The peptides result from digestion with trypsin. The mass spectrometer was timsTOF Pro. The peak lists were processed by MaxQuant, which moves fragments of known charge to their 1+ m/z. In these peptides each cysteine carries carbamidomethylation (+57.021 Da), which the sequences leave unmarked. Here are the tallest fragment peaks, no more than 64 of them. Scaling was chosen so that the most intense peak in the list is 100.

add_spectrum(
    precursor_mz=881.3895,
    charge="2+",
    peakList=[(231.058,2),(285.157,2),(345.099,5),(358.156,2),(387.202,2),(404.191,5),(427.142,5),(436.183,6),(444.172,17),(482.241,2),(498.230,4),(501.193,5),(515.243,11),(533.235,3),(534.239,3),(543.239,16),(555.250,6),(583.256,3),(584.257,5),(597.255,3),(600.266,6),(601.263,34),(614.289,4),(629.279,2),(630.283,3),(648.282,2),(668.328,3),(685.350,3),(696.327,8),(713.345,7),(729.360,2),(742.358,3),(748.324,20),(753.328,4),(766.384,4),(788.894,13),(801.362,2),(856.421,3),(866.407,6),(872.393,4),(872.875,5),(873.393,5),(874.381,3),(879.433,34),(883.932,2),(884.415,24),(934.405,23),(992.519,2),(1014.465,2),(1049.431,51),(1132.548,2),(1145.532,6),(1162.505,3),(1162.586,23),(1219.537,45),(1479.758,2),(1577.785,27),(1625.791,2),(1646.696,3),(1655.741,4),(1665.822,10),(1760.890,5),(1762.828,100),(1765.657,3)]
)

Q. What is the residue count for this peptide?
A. 15 residues long.

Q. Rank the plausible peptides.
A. VNDDVGIDWTNENDR (prob. 0.99)

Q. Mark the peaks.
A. 404.191 y3+, 427.142 b4-NH3+, 444.172 b4+, 533.235 y4+, 543.239 b5+, 600.266 b6+, 601.263 y10-H2O++, 685.350 a7+, 696.327 b7-NH3+, 713.345 b7+, 748.324 y6+, 872.393 precursor-H2O++, 872.875 precursor-NH3++, 934.405 y7+, 1014.465 b9+, 1049.431 y8+, 1162.505 y9+, 1219.537 y10+